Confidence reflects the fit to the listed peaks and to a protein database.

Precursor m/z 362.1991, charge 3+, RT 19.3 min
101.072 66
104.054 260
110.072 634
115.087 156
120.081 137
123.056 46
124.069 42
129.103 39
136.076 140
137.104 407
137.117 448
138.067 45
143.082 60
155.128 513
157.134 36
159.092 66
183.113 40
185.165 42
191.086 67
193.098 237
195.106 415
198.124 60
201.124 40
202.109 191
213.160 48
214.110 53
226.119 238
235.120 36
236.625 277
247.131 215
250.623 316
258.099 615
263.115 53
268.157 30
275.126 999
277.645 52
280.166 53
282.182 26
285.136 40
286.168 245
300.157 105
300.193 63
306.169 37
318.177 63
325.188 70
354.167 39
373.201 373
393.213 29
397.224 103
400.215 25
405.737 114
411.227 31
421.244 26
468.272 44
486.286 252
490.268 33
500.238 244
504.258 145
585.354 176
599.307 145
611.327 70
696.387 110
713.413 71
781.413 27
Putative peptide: HHPQVLSMK[Label:13C(6)15N(2)]
Reliability: 0.99
Molecular formula: C41[13C]6H77N13[15N]2O12S
Mass error: +1.5 ppm
Explained intensity: 63%
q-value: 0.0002
Protein match: Bifunctional purine biosynthesis protein ATIC (ATIC, P31939)
Location: 469-477
Precursor neutral mass: 1083.575 Da
Residues whose order the peaks leave open: none
Peak identities:
  101.072 immonium Q
  104.054 immonium M
  110.072 immonium H
  137.117 y1-H2O
  138.067 b2++
  155.128 y1
  183.113 internal LS-H2O
  185.165 internal VL-CO
  198.124 internal PQ-CO
  201.124 internal LS
  213.160 internal VL
  226.119 internal PQ
  235.120 internal HP
  247.131 a2
  250.623 b4++
  268.157 y2-H2O
  275.126 b2
  282.182 internal VLS-H2O
  286.168 y2
  300.157 b5++
  300.193 internal VLS
  325.188 internal PQV
  354.167 b3-H2O
  373.201 y3
  397.224 y7-NH3++
  400.215 b7++
  405.737 y7++
  468.272 y4-H2O
  486.286 y4
  500.238 b4
  585.354 y5
  599.307 b5
  696.387 y6-NH3
  713.413 y6
  781.413 b7-H2O

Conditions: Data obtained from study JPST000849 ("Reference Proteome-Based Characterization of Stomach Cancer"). The sample analysed here came from Homo sapiens. Sample details: strain: SNU-16; material: cells; health: stomach cancer; fraction: fraction 6. The peptides come from proteins digested with trypsin. The fragmentation method was HCD, and the measurements were made on Q Exactive.